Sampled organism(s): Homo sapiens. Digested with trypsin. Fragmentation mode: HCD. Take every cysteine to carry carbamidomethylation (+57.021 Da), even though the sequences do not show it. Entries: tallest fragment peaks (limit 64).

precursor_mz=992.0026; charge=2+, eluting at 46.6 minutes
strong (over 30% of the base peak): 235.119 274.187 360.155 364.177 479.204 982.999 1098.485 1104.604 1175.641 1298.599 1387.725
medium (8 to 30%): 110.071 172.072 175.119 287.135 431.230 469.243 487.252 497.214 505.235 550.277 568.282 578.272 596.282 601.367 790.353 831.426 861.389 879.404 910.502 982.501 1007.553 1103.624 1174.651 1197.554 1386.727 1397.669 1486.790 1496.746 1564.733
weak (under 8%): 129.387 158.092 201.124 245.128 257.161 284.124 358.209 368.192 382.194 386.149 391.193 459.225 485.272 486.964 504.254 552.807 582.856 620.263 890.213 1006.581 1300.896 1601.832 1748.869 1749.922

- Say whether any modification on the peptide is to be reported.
  Yes. What should be reported: deamidation on N13.

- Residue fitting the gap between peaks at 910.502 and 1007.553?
  Gap 97.051: proline (P), residue mass 97.053.

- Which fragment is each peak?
  y1+ +R (175.119); y2+ +V (274.187); y5+ +IVD (601.367); y8+ +PPN(+0.98) (910.502); y9+ +P (1007.553); y10+ +P (1104.604); y10++ (552.807); y11+ +A (1175.641); y13+ +PD (1387.725); y14+ +V (1486.790); b2+ +HP (235.119); b4+ +FD (497.214); b5+ +V (596.282); b8+ +PDA (879.404); y1-NH3+ (158.092); y2-NH3+ (257.161); b3-H2O+ (364.177); b4-H2O+ (479.204); b5-H2O+ (578.272); b7-H2O+ (790.353); b8-H2O+ (861.389); precursor-H2O++ (982.999); int(PF) (245.128); int(PDA) (284.124); int(PFD) (360.155); int(PFDV) (459.225); imm. H (110.071)

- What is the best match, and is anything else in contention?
  HPFDVPDAPPPPN(+0.98)IVDVR
Match probability: 99%